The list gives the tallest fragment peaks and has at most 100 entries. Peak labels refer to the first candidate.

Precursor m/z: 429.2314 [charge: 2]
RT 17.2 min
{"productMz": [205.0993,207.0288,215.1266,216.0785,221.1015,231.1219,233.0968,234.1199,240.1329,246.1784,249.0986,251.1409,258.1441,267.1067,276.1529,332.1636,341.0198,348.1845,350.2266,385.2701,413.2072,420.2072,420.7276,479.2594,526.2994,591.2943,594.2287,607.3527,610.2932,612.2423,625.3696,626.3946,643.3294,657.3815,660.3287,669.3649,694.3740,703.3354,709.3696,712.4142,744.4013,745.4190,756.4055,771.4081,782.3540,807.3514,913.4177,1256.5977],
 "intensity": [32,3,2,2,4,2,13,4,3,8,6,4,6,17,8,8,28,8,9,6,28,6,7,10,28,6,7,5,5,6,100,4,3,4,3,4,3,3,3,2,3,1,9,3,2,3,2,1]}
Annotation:
m/z 276.15: y2
m/z 413.21: y3
m/z 526.30: y4
m/z 625.37: y5
m/z 756.41: y6
m/z 233.10: b2
m/z 332.16: b3
m/z 258.14: y2-H2O
m/z 607.35: y5-H2O
m/z 205.10: a2
m/z 249.10: int HE-H2O
m/z 267.11: int HE
m/z 479.26: int VIHE
Match: TMVIHEK
Posterior probability: 0.99
Mods: none
Chemical formula: C37H64N10O11S
Monoisotopic mass: 856.4477 Da
Precursor mass error: +0.7 ppm
Explained intensity: 62%
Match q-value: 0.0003
Precursor neutral mass: 856.448 Da
Residues whose order the peaks leave open: E6-K7

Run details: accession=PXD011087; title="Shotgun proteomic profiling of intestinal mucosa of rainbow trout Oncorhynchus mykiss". Sample: Oncorhynchus mykiss. Conditions of this sample: material: posterior intestinal mucosa; treatment: Yersinia ruckeri biotype 2 (A7959-11) bath exposure; time: 3 days post exposure; extract: FASP tryptic digest. Proteins were cut into peptides with trypsin. The measurements were made on TripleTOF 5600.